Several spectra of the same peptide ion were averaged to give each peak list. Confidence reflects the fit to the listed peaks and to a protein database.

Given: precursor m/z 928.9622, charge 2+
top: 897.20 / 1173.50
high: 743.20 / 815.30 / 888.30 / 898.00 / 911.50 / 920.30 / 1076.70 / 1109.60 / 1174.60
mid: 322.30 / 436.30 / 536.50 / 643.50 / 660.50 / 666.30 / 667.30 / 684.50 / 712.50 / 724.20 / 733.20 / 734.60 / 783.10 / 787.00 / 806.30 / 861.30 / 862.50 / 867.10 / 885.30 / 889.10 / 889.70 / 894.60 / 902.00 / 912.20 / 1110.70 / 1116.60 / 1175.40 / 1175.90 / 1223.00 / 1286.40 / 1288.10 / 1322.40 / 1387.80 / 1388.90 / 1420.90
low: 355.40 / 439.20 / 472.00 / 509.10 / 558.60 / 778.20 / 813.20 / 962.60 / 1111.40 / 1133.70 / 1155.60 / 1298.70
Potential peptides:
  VEGSPTLPSQHSTTIM(ox)R, confident, 99%
Chemical formula: C77H129N23O28S
Theoretical neutral mass: 1855.9098 Da
Matched intensity: 39%
Backbone bonds with an ion: 9 of 16
Species: Schizosaccharomyces pombe
Order taken from the database: V1-E2, G3-S4, T6-L7, S9-Q10, S12-T13, T14-I15, M16-R17
Peak assignments:
| m/z | ion |
|---|---|
| 322.30 | y2 |
| 536.50 | y4 |
| 861.30 | y7 |
| 1076.70 | y9 |
| 1173.50 | y10 |
| 1387.80 | y12 |
| 743.20 | y13 2+ |
| 815.30 | y15 2+ |
| 684.50 | b7 |
| 1133.70 | b11 |
| 1155.60 | y10-H2O |
| 355.40 | b4-H2O |
| 666.30 | b7-H2O |
| 1116.60 | b11-NH3 |
| 920.30 | precursor-H2O 2+ |
| 667.30 | b7-H2O isotope |
| 1174.60 | y10 isotope |

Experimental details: Origin (species): Schizosaccharomyces pombe. Fragmentation method: CID. MS2 resolution: low (0.5 m/z tolerance).